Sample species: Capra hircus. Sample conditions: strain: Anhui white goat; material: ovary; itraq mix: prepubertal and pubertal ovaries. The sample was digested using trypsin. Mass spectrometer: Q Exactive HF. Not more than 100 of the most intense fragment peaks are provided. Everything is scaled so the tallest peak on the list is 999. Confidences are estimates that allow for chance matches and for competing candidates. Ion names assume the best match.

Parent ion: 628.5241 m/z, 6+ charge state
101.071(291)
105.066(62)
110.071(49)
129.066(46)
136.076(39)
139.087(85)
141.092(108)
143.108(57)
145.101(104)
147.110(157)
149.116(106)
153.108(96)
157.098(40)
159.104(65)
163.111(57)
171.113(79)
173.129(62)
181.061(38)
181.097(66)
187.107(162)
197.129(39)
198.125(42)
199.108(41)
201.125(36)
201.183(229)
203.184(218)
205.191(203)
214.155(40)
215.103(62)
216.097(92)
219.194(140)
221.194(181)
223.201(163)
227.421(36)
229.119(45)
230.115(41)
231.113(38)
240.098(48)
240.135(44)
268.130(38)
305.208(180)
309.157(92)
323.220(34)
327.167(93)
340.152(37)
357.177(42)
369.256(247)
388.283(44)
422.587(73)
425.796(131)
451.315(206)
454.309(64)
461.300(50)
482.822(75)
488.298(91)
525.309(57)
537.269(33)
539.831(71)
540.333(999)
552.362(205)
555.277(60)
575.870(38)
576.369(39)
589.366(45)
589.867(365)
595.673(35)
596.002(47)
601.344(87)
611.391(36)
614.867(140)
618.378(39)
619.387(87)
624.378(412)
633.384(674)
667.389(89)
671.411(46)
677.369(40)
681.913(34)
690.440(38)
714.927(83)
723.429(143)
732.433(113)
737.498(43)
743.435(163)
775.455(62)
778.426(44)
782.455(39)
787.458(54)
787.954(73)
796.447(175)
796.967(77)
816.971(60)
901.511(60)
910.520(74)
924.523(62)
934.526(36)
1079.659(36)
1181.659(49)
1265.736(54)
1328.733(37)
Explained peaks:
540.333: b5^2
633.384: b7^2
624.378: b7-H2O^2
589.867: b6^2
101.071: imm Q
369.256: b1^2
451.315: y1
552.362: y2
305.208: whole tag
743.435: y8^2
187.107: internal-VS
723.429: b9-H2O^2
614.867: y5^2
425.796: b2^2
732.433: b9^2
327.167: internal-PTQ
216.097: internal-SQ
667.389: y3
714.927: y7^2
171.113: internal-LG
482.822: b4^2
910.520: b12^2
787.954: b10-NH3^2
181.097: internal-PT-H2O
454.309: b3^2
924.523: y11^2
215.103: internal-DV
901.511: b12-H2O^2
816.971: y9^2
555.277: internal-PTQID
787.458: b10-H2O^2
671.411: y6^2
229.119: internal-ID
778.426: y4-H2O
357.177: internal-QID
199.108: internal-PT
677.369: internal-K(itraq8)ED
690.440: internal-GSLK(itraq8)
1079.659: b5
681.913: b8^2
Top hit: (itraq8)-K(itraq8)LGGDVSPTQIDVSQFGSLK(itraq8)EDTK(itraq8), 99%
Mods: an iTRAQ 8-plex tag on the N-terminus, an iTRAQ 8-plex tag on K1, an iTRAQ 8-plex tag on K20 and an iTRAQ 8-plex tag on K24 | Formula: C138[13C]28H277N41[15N]4O52 | Calculated mass: 3765.1235 Da | Share of listed intensity explained: 58% | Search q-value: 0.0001 | Taxon: Capra hircus | Neutral mass: 3765.101 Da